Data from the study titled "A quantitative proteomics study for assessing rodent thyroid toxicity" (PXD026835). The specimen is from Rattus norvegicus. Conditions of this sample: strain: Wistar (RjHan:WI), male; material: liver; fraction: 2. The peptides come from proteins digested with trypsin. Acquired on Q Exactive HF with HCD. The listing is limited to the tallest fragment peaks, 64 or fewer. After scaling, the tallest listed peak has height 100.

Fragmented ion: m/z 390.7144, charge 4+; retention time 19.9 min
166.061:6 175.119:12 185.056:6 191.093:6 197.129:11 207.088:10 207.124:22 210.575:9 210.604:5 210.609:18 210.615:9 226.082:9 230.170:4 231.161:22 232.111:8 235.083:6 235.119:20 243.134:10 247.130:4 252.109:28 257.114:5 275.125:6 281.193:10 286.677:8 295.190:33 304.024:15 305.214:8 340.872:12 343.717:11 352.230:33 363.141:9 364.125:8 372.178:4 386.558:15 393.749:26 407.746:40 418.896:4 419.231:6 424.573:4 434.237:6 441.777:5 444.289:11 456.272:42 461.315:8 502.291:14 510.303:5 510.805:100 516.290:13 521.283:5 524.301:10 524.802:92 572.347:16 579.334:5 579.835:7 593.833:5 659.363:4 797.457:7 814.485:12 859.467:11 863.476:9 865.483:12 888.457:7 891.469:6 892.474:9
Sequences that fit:
#1 (+304.21)-RQPQPHHNEL, probability 0.99
Mods: a TMTpro tag on the N-terminus
Calculated mass: 1558.8289 Da
Error: -0.3 ppm
Share of listed intensity explained: 36%
Cleavages seen: 6 of 9
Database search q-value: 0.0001
Annotated peaks:
- 524.802: b6++
- 456.272: b5++
- 407.746: b4++
- 295.190: b2++
- 231.161: b1++
- 572.347: b2-NH3
- 516.290: b6-NH3++
- 814.485: b4
- 343.717: b3++
- 243.134: y2-H2O
- 461.315: b1
- 305.214: tag ion
- 286.677: b2-NH3++
- 797.457: b4-NH3
- 372.178: internal-PHH